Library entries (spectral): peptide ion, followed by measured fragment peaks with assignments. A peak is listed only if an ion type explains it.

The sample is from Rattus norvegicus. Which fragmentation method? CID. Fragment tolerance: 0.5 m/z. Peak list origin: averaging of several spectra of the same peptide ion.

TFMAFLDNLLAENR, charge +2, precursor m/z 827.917
272.20 6 y2-NH3
289.30 22 y2
400.20 3 y3-H2O
401.20 5 y3-NH3
418.30 31 y3
419.40 5 y3 M+1
433.20 3 b4-H2O
451.20 3 b4
471.30 11 y4-H2O
489.40 100 y4
490.40 14 y4 M+1
580.30 7 b5-H2O
602.40 35 y5
603.40 8 y5 M+1
693.30 13 b6-H2O
704.00 10 y12++
711.40 11 b6
715.60 9 y6
716.50 3 y6 M+1
808.40 8 b7-H2O
812.50 11 y7-NH3
813.60 5 y7-NH3 M+1
818.90 5 parent-H2O++
923.40 5 b8-NH3
927.50 4 y8-NH3
940.50 3 b8
944.50 35 y8
945.60 11 y8 M+1
1035.50 8 b9-H2O
1036.50 13 b9-NH3
1037.60 4 b9-NH3 M+1
1053.50 20 b9
1054.50 7 b9 M+1
1057.60 24 y9
1058.60 10 y9 M+1
1166.60 58 b10
1167.50 19 b10 M+1
1204.70 17 y10
1205.80 8 y10 M+1
1219.60 12 b11-H2O
1275.70 10 y11
1276.80 4 y11 M+1
1349.70 6 b12-NH3
1406.80 3 y12
Certainty: 0.99